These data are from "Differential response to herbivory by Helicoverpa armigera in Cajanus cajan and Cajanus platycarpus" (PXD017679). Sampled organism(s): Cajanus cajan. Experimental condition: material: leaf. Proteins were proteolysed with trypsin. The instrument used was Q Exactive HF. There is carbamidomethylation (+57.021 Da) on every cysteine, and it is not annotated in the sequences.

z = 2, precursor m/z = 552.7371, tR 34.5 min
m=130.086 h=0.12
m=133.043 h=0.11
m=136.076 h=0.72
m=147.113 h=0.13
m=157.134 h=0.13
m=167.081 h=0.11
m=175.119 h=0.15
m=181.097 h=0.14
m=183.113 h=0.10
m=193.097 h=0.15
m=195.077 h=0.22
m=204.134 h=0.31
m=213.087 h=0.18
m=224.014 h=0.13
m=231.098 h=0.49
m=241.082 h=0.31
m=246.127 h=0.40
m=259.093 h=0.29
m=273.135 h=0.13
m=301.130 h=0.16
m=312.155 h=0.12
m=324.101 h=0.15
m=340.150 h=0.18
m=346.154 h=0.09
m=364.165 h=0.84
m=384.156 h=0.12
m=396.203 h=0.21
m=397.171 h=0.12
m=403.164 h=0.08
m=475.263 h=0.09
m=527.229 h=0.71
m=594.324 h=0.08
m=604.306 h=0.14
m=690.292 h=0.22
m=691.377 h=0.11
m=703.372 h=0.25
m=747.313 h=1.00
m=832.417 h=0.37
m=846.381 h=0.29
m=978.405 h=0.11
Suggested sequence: EEVGYYCGK - 0.99
Mods: only the fixed ones; Calculated monoisotopic mass: 1103.4594 Da; Precursor mass error: +0.3 ppm; Explained intensity: 63%; Bond coverage: 7 of 8; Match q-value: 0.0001; Protein: 60S ribosomal protein L35a-3 (KK1_010443, A0A151TVY0); Protein positions: 44-52; Taxon: Cajanus cajan; Order not fixed by the main ion series: none
Assignments:
m/z 130.086: y1-17
m/z 133.043: imm. C(cam)
m/z 136.076: imm. Y
m/z 147.113: y1
m/z 204.134: y2
m/z 231.098: a2
m/z 241.082: b2-18
m/z 259.093: b2
m/z 324.101: int(YC)
m/z 340.150: b3-18
m/z 346.154: y3-18
m/z 364.165: y3
m/z 384.156: int(GYY)
m/z 397.171: b4-18
m/z 527.229: y4
m/z 690.292: y5
m/z 747.313: y6
m/z 846.381: y7
Likely co-fragmented peptide: CLEVEQTAR, charge 2, m/z 553.27; its peaks: y1 175.119, b3 403.164, y4 475.263, y5 604.306, y6 703.372, y7 832.417